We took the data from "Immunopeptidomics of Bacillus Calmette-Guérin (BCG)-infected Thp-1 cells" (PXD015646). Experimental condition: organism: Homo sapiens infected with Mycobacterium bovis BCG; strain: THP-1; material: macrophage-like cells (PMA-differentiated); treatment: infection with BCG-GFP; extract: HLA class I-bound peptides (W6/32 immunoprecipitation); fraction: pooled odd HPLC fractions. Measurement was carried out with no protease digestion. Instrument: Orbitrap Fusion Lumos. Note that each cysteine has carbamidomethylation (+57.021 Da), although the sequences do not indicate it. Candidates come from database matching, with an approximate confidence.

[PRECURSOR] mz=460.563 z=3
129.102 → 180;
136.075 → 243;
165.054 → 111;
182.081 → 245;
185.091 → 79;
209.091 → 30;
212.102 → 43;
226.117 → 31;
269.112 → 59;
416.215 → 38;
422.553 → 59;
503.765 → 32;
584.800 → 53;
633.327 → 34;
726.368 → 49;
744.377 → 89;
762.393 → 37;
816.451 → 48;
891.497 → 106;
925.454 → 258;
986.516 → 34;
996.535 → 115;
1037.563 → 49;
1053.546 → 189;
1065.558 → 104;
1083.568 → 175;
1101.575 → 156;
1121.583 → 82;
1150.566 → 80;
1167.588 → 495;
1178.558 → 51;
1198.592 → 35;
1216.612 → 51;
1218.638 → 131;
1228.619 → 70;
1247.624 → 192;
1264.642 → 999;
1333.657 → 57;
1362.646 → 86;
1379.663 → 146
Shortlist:
* DPNKPRGKMSSY (prob. 99%)
Share of listed intensity explained: 60%
Bonds covered: 6 of 11
Source protein: High mobility group protein B2 (HMGB2, P26583)
Residues: 5-16
Residues the ladder does not order: P5-S10
What each peak is:
136.08,imm Y
182.08,y1
185.09,a2
212.10,int. PN
269.11,y2
503.77,b9-H2O^2
925.45,y8
1053.55,y9
1150.57,y10-NH3
1167.59,y10
1198.59,b11
1247.62,y11-NH3
1264.64,y11
1379.66,parent